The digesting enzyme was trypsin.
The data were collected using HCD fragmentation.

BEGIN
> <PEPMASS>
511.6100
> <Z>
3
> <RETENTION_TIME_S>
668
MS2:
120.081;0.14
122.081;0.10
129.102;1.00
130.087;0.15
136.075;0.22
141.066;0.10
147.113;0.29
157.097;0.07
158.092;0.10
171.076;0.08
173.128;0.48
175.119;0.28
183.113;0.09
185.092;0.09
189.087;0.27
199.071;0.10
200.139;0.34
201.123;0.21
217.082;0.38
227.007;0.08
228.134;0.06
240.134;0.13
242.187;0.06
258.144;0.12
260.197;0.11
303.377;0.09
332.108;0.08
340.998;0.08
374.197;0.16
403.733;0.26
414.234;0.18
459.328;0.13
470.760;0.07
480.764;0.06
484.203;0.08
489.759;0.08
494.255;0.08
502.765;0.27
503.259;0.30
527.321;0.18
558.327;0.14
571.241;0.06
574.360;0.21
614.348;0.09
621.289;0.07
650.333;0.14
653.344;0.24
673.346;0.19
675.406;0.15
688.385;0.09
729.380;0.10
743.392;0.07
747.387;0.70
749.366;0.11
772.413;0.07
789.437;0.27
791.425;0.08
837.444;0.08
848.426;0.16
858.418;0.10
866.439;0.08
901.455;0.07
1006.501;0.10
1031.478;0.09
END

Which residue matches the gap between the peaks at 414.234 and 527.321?
The separation is 113.087, consistent with leucine or isoleucine (L/I) at residue mass 113.084.

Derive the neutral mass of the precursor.
1531.808 Da [(m/z − 1.00728) × 3].

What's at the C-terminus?
Lysine, K.

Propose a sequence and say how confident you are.
KEGVISEDTDAKLK
Confidence: very strong, 99%

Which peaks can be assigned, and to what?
[(147.113, "y1"), (260.197, "y2"), (459.328, "y4"), (574.360, "y5"), (675.406, "y6"), (1006.501, "y9"), (258.144, "b2"), (414.234, "b4"), (527.321, "b5"), (614.348, "b6"), (743.392, "b7"), (858.418, "b8"), (129.102, "y1-H2O"), (130.087, "y1-NH3"), (242.187, "y2-H2O"), (772.413, "y7-H2O"), (901.455, "y8-H2O"), (240.134, "b2-H2O"), (332.108, "int(SED)")]

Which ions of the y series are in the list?
y1, y2, y4, y5, y6 and y9.